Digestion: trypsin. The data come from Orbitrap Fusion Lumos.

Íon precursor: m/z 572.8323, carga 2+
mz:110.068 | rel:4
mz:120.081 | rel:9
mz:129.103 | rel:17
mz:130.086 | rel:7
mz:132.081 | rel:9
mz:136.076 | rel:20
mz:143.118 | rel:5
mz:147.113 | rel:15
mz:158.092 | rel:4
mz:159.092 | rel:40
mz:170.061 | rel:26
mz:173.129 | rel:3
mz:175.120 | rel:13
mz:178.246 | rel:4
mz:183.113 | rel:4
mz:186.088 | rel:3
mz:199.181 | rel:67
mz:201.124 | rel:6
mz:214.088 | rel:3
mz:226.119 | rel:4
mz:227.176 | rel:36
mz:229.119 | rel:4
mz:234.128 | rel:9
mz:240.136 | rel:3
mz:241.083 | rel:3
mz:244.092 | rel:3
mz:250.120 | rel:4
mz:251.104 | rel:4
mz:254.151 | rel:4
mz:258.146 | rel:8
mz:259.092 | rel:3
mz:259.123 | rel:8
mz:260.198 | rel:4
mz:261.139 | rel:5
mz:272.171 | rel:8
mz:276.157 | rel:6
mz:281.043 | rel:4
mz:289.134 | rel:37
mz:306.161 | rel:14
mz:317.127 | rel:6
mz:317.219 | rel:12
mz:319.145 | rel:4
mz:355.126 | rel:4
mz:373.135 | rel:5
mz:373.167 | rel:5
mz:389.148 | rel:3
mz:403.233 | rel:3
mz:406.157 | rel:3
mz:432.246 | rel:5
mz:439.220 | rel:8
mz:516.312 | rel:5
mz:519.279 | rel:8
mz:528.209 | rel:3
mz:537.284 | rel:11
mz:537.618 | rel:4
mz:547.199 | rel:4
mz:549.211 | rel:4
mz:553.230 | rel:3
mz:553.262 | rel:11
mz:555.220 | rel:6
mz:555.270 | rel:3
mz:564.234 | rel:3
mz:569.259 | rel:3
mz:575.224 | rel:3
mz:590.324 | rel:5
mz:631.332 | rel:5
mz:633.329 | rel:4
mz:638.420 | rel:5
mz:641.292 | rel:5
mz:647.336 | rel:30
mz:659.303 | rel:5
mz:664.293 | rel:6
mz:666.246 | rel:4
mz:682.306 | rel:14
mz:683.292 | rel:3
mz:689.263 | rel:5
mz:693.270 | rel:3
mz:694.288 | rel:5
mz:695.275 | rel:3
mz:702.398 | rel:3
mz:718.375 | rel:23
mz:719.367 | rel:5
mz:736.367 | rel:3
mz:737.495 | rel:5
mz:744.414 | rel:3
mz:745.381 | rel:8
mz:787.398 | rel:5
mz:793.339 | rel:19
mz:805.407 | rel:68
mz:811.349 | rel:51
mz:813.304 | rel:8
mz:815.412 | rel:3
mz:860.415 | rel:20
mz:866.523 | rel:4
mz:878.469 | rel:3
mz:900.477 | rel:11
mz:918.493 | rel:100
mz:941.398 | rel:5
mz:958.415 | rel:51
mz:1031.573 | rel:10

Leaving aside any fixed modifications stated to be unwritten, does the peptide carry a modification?
No, there is none to report.

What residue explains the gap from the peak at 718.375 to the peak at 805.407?
Between the peaks lies a gap of 87.032, matching serine (S), for which the residue mass is 87.032.

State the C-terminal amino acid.
K = lysine.

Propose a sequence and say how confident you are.
- IILSAGASDGIK: near certain

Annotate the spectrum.
918.493 y10 | 805.407 y9 | 199.181 a2 | 227.176 b2 | 647.336 y7 | 718.375 y8 | 129.103 y1-H2O | 147.113 y1 | 317.219 y3 | 900.477 y10-H2O | 1031.573 y11 | 519.279 y5 | 130.086 y1-NH3 | 787.398 y9-H2O | 432.246 y4 | 260.198 y2

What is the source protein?
alanine transaminase (g.42506, A0A1B6ENS5, Cuerna arida), residues 211 to 222.